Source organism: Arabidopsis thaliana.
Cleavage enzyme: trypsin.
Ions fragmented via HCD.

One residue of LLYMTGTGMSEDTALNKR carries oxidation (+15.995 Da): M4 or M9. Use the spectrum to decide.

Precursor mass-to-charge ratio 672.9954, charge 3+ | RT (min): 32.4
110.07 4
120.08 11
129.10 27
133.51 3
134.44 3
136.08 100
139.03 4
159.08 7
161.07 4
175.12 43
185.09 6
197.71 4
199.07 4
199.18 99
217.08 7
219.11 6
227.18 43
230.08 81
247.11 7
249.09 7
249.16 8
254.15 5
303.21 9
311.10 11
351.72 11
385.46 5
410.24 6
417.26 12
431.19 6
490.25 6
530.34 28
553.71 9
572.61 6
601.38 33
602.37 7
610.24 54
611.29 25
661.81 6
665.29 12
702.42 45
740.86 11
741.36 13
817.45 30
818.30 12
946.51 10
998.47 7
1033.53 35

Site: M4. Peptide: LLYM[+15.9949]TGTGMSEDTALNKR. A fit to y11++ at 611.29, y12++ at 661.81 and y14++ at 740.86 is obtained with M4 and not with M9.

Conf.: very strong, 99%
Peaks accounted for:
m/z 136.08: imm. Y
m/z 159.08: int(TG)
m/z 175.12: y1
m/z 199.07: int(SE-H2O)
m/z 199.18: a2
m/z 217.08: int(SE)
m/z 227.18: b2
m/z 249.09: int(M[+15.9949]T)
m/z 303.21: y2
m/z 311.10: int(YM[+15.9949])
m/z 351.72: y6++
m/z 417.26: y3
m/z 530.34: y4
m/z 601.38: y5
m/z 611.29: y11++
m/z 661.81: y12++
m/z 702.42: y6
m/z 740.86: y14++
m/z 741.36: y14++ isotope
m/z 817.45: y7
m/z 1033.53: y9